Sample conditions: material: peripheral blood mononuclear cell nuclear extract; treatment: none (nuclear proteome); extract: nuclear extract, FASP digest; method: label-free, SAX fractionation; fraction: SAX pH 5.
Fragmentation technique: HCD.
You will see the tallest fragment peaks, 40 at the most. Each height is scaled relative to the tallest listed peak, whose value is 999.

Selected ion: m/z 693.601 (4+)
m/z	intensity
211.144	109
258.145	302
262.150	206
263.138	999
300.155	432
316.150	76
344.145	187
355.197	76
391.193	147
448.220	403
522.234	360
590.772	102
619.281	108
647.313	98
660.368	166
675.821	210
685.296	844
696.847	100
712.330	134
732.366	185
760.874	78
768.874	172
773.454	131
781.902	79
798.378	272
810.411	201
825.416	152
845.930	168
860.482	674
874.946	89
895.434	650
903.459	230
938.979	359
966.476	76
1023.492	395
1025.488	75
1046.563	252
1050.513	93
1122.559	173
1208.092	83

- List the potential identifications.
  SVAVTDVNGDGRHDLLVGAPLYMESR
Estimated probability: 99%
Other candidates: none

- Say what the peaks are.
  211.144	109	int PL
258.145	302	b3
262.150	206	y2
263.138	999	none
300.155	432	none
316.150	76	int VTD
344.145	187	none
355.197	76	none
391.193	147	y3
448.220	403	y7^2
522.234	360	y4
590.772	102	none
619.281	108	none
647.313	98	none
660.368	166	none
675.821	210	none
685.296	844	y5
696.847	100	none
712.330	134	b14^2
732.366	185	none
760.874	78	none
768.874	172	b15^2
773.454	131	none
781.902	79	none
798.378	272	y6
810.411	201	none
825.416	152	b16^2
845.930	168	none
860.482	674	none
874.946	89	b17^2
895.434	650	y7
903.459	230	b18^2
938.979	359	b19^2
966.476	76	y8
1023.492	395	y9
1025.488	75	none
1046.563	252	none
1050.513	93	y19^2
1122.559	173	y10
1208.092	83	y22^2

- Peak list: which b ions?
  b3, b14, b15, b16, b17, b18 and b19.

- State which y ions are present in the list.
  y2, y3, y4, y5, y6, y7, y8, y9, y10, y19 and y22.

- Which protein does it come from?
  Integrin alpha-IIb (ITGA2B, P08514), residues 323 to 348.